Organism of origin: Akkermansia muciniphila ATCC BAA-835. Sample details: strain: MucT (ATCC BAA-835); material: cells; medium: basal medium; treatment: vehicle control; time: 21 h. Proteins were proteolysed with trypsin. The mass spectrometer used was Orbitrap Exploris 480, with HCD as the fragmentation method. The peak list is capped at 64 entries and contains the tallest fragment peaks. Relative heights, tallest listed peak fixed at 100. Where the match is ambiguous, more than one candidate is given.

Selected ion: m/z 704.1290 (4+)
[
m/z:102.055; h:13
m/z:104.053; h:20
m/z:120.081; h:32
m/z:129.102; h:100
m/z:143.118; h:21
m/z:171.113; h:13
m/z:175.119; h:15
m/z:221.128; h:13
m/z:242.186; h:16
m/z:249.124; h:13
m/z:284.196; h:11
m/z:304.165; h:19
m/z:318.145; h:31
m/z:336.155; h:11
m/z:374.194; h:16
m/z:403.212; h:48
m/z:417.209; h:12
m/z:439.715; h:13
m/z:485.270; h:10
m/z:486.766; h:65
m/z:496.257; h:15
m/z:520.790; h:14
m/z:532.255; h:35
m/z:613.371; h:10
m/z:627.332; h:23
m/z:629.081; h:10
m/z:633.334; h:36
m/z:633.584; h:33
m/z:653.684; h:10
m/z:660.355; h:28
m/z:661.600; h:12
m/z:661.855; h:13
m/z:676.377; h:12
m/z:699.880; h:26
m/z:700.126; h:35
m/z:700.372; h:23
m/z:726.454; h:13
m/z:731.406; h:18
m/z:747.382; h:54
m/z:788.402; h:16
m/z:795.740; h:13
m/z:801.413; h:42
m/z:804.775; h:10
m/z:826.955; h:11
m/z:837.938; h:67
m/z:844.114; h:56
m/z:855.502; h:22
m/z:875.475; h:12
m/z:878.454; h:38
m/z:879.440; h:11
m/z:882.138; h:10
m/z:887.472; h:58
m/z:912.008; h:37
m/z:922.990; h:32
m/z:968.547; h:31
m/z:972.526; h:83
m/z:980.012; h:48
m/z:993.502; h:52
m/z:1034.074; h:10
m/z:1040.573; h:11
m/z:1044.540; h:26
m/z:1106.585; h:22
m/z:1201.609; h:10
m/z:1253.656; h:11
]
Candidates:
* GLIKGGSLENAVVIRGEELMSKEPMR | very high, 99%
PTMs: none
Chemical formula: C120H209N35O38S2
Bonds covered: 17 of 25
Protein: Multifunctional fusion protein (lpxC, B2UNL5)
Residues: 204-229
Taxon: Akkermansia muciniphila
Observed mass: 2812.487 Da
Order not shown by the fragments: G1-L2, G5-S7, I14-E18, P24-M25
Identified fragments:
[
m/z:102.055; h:13; label:imm(E)
m/z:104.053; h:20; label:imm(M)
m/z:120.081; h:32; label:unassigned
m/z:129.102; h:100; label:unassigned
m/z:143.118; h:21; label:a(2)
m/z:171.113; h:13; label:b(2)
m/z:175.119; h:15; label:y(1)
m/z:221.128; h:13; label:unassigned
m/z:242.186; h:16; label:int IK
m/z:249.124; h:13; label:unassigned
m/z:284.196; h:11; label:b(3)
m/z:304.165; h:19; label:unassigned
m/z:318.145; h:31; label:unassigned
m/z:336.155; h:11; label:unassigned
m/z:374.194; h:16; label:y(6) 2+
m/z:403.212; h:48; label:y(3)
m/z:417.209; h:12; label:unassigned
m/z:439.715; h:13; label:y(7) 2+
m/z:485.270; h:10; label:b(10) 2+
m/z:486.766; h:65; label:unassigned
m/z:496.257; h:15; label:y(8) 2+
m/z:520.790; h:14; label:b(11) 2+
m/z:532.255; h:35; label:y(4)
m/z:613.371; h:10; label:b(7)
m/z:627.332; h:23; label:unassigned
m/z:629.081; h:10; label:unassigned
m/z:633.334; h:36; label:y(23) 4+
m/z:633.584; h:33; label:y(23) 4+ 13C
m/z:653.684; h:10; label:y(17) 3+
m/z:660.355; h:28; label:y(5)
m/z:661.600; h:12; label:y(24) 4+
m/z:661.855; h:13; label:y(24) 4+ 13C
m/z:676.377; h:12; label:unassigned
m/z:699.880; h:26; label:precursor-NH3 4+
m/z:700.126; h:35; label:precursor-NH3 4+ 13C
m/z:700.372; h:23; label:precursor-NH3 4+ 13C2
m/z:726.454; h:13; label:b(8)
m/z:731.406; h:18; label:unassigned
m/z:747.382; h:54; label:y(6)
m/z:788.402; h:16; label:y(13) 2+
m/z:795.740; h:13; label:unassigned
m/z:801.413; h:42; label:y(22) 3+
m/z:804.775; h:10; label:unassigned
m/z:826.955; h:11; label:unassigned
m/z:837.938; h:67; label:y(14) 2+
m/z:844.114; h:56; label:y(23) 3+
m/z:855.502; h:22; label:b(9)
m/z:875.475; h:12; label:unassigned
m/z:878.454; h:38; label:unassigned
m/z:879.440; h:11; label:unassigned
m/z:882.138; h:10; label:unassigned
m/z:887.472; h:58; label:y(15) 2+
m/z:912.008; h:37; label:b(18) 2+
m/z:922.990; h:32; label:y(16) 2+
m/z:968.547; h:31; label:b(19) 2+
m/z:972.526; h:83; label:unassigned
m/z:980.012; h:48; label:y(17) 2+
m/z:993.502; h:52; label:unassigned
m/z:1034.074; h:10; label:b(20) 2+
m/z:1040.573; h:11; label:b(11)
m/z:1044.540; h:26; label:y(18) 2+
m/z:1106.585; h:22; label:unassigned
m/z:1201.609; h:10; label:y(22) 2+
m/z:1253.656; h:11; label:unassigned
]